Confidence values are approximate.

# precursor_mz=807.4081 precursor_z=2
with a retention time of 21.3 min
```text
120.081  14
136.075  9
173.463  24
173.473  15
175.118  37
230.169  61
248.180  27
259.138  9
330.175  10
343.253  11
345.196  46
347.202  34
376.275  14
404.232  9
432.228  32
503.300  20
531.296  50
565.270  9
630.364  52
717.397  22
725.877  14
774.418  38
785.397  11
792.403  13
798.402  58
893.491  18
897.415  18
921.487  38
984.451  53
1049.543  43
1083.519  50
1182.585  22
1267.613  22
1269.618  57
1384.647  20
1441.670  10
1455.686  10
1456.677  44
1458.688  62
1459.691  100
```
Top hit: (+229.16)-DSVVSGFQW(+31.99)ATR (probable, 90%)
Modifications: a TMT 6/10/11-plex tag on the N-terminus and dioxidation on W9
Monoisotopic mass: 1612.8048 Da
Backbone bonds with an ion: 10 of 11
Source protein: Elongation factor 2 (CTHT_0033570, G0S5T7)
Neutral mass: 1612.802 Da
Order not fixed by the main ion series: A10-T11
Ion assignments:
120.081,immonium F
175.118,y1
230.169,whole tag
259.138,y2-NH3
330.175,y3-NH3
345.196,b1
347.202,y3
404.232,a2
432.228,b2
503.300,a3
531.296,b3
565.270,y4
630.364,b4
717.397,b5
774.418,b6
798.402,precursor-H2O^2
893.491,a7
897.415,y7
921.487,b7
984.451,y8
1049.543,b8
1083.519,y9
1182.585,y10
1267.613,b9
1269.618,y11

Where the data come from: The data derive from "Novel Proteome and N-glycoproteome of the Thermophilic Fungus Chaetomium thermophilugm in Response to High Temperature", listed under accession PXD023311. The material is from Thermochaetoides thermophila. Sample details: strain: CGMCC 3.17990; material: mycelium; medium: CCM medium; time: 3 days growth; temperature: 30, 50 and 55 °C mixed in one TMT set; fraction: 10. The protein sample was treated with trypsin for digestion. Tandem mass spectra were obtained on Q Exactive Plus by means of HCD fragmentation.